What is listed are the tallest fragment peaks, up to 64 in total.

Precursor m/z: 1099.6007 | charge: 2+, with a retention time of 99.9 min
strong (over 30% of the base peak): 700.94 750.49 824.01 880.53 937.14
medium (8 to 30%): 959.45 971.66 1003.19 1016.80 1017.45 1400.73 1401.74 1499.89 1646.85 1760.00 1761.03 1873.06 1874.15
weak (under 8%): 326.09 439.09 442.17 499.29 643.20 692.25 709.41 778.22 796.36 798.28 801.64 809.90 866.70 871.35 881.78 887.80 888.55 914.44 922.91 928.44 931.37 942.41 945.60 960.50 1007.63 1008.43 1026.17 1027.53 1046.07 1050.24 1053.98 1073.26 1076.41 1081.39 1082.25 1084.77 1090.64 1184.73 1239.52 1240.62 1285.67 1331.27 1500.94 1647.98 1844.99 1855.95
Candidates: {"[TMT6plex]-LRPLSYPQTDVFLIC[Carbamidomethyl]F": 0.99}
Modified residues: a TMT 6/10/11-plex tag on the N-terminus and carbamidomethylation on C15 | Molecular formula: C101[13C]4H161N22[15N]O26S | Theoretical neutral mass: 2197.1808 Da | Precursor error: +2.7 ppm | Bond coverage: 13 of 15 | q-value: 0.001 | Peptide ends: one end was not made by the enzyme | Order taken from the database: P3-L4, P7-Q8
Marked peaks: b(13)++ at 880.53, b(12)++ at 824.01, b(14)++ at 937.14, b(10)++ at 700.94, b(11)++ at 750.49, b(6) at 959.45, b(15)++ at 1017.45, b(10) at 1400.73, b(14) at 1873.06, b(13) at 1760.00, b(12) at 1646.85, b(11) at 1499.89, b(10) 13C at 1401.74, b(14) 13C at 1874.15, b(13) 13C at 1761.03, b(12) 13C at 1647.98, b(11) 13C at 1500.94, y(10) at 1239.52, b(6) 13C at 960.50, b(8) at 1184.73, y(2) at 326.09, b(9) at 1285.67, b(6)-NH3 at 942.41, b(5) at 796.36, y(15)++ at 928.44, b(2) at 499.29, precursor-H2O++ at 1090.64, b(4) at 709.41, y(10) 13C at 1240.62, y(3) at 439.09

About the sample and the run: Sampled organism(s): Homo sapiens. The sample: material: cells (streptavidin-enriched proximity-labeled proteins); genotype: doxycycline-inducible AT1R-APEX overexpression; extract: biotin-streptavidin enrichment; method: TMT multiplexed labeling, Orbitrap. Peptides were generated by digestion with trypsin. Ions fragmented via CID. Expect fragment mass errors of up to 0.5 m/z.